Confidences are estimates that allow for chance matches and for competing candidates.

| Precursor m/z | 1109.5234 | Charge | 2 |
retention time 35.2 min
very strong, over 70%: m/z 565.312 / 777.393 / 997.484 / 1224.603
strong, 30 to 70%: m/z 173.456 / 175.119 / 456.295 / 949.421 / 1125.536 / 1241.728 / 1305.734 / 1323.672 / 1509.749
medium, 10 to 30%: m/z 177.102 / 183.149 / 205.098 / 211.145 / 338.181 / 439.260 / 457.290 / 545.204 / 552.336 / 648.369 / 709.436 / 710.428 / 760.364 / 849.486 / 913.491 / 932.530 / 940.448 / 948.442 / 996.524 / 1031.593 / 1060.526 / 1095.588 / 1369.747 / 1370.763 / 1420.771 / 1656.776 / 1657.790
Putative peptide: GFANGDFWVVQGYPDNIYR (confidence 99%)
Error: +1.9 ppm; Matched intensity: 49%; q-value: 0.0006; Protein's organism: Fusobacterium nucleatum; Order not shown by the fragments: G1-F2, A3-F7, P14-D15, N16-I17
Identified fragments: 175.12 = y1 | 338.18 = y2 | 565.31 = y4 | 777.39 = y6 | 940.45 = y7 | 997.48 = y8 | 1125.54 = y9 | 1224.60 = y10 | 1323.67 = y11 | 1509.75 = y12 | 205.10 = b2 | 760.36 = y6-NH3 | 545.20 = b6-NH3 | 177.10 = a2

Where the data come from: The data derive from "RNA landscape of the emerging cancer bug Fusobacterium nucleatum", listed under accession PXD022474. The sample derives from Fusobacterium nucleatum subsp. nucleatum ATCC 23726. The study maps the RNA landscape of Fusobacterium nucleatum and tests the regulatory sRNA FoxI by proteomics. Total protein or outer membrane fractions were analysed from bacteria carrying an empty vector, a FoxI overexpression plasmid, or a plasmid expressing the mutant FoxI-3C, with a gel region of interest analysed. Experimental condition: strain: ATCC 23726. Proteolysis was carried out with trypsin. Instrument and fragmentation method: Orbitrap Fusion, HCD.